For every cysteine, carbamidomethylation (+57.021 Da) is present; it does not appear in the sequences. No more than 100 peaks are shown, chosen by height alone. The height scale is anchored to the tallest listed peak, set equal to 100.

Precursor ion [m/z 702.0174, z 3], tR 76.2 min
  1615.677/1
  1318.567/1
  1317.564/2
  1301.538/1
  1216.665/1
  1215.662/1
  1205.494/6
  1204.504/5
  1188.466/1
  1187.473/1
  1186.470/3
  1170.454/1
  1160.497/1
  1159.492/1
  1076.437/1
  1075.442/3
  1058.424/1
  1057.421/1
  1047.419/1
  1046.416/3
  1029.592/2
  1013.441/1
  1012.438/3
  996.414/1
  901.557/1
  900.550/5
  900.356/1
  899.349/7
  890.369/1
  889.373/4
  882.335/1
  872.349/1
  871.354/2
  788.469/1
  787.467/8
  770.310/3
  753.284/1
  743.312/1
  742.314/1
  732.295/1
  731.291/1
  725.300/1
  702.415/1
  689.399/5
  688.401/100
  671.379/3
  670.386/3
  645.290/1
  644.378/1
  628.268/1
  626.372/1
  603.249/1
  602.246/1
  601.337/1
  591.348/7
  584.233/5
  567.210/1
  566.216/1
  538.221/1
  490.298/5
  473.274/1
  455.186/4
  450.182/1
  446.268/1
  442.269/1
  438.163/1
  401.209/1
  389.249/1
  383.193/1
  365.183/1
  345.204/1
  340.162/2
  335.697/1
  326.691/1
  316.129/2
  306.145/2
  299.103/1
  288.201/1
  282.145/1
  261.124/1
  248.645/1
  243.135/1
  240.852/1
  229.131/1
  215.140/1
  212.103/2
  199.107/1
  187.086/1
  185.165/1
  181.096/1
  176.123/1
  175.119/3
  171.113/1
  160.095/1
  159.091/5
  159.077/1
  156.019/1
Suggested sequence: SAFPNQDEWELVPTTTIR
Chance of being right: 0.99
Alternative assignments: n/a
Modifications: none | Monoisotopic mass: 2103.0273 Da | Precursor mass error: +1.5 ppm | Backbone bonds with an ion: 13 of 17 | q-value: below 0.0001 | Stretches of unproven order: S1-A2, P4-Q6, D7-E8
Matched peaks: y1 (175.12); y2 (288.20); y3 (389.25); y4 (490.30); y5 (591.35); y6 (688.40); y7 (787.47); y8 (900.55); y9 (1029.59); y10 (1215.66); b2 (159.08); b3 (306.15); b6 (645.29); b8 (889.37); b9 (1075.44); b10 (1204.50); b11 (1317.56); y4-17 (473.27); y6-18 (670.39); y6-17 (671.38); y6-18^2 (335.70); y8-17^2 (442.27); b6-17 (628.27); b7-18 (742.31); b8-18 (871.35); b9-18 (1057.42); b10-18 (1186.47); int PT-28 (171.11); int PT-18 (181.10); int PT (199.11); int PN (212.10); int TI (215.14); int EL (243.14); int EW (316.13); int PNQ (340.16); int PNQD (455.19); int PNQDE (584.23); int PNQDEW (770.31); imm W (159.09); imm W+i (160.10); y1+i (176.12); y6+i (689.40); b7-18+i (743.31); y7+i (788.47); b8+i (890.37); y8+i (901.56); b9-18+i (1058.42); b9+i (1076.44); b10-18+i (1187.47); y10+i (1216.67); b11+i (1318.57)

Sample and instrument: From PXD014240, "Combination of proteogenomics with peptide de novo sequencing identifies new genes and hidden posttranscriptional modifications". The biological material was derived from Sordaria macrospora. Sample details: strain: R19027 (wild type); genotype: wild type; genome: PRJNA391581; material: mycelium; time: 7 days; medium: BMM liquid medium; method: trypsin digestion, pH 8. Proteins were digested with trypsin.